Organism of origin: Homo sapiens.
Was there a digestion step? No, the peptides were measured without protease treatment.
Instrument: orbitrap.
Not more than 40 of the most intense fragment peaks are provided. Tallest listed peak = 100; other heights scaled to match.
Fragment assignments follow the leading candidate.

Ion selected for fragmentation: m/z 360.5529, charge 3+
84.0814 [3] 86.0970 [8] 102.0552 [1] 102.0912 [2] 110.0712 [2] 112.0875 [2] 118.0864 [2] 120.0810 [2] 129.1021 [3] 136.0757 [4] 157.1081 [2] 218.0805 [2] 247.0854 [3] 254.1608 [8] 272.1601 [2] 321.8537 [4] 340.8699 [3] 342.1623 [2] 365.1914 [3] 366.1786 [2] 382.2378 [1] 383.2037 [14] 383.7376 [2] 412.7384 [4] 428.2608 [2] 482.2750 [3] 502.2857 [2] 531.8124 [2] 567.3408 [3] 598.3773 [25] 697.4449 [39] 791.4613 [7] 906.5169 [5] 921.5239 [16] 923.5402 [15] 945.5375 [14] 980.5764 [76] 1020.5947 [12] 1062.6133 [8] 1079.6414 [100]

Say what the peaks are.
{"y1+": 118.0864, "y3+": 272.1601, "y4+": 428.2608, "y6+": 697.4449, "y8+": 923.5402, "b2+": 254.1608, "b3+": 383.2037, "y5-NH3+": 567.3408, "y8-NH3+": 906.5169, "b3-H2O+": 365.1914, "b3-NH3+": 366.1786, "b6-NH3+": 791.4613, "b8-NH3+": 945.5375, "precursor+": 1079.6414, "imm(L/I)": 86.0970, "imm(E)": 102.0552, "imm(R-NH3)": 112.0875}

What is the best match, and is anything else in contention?
1. RPELRRPGV | 99%

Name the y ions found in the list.
y1, y3, y4, y6 and y8.

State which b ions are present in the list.
b2 and b3.

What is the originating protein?
Methyltransferase-like protein 25B (METTL25B, Q96FB5), residues 353 to 361.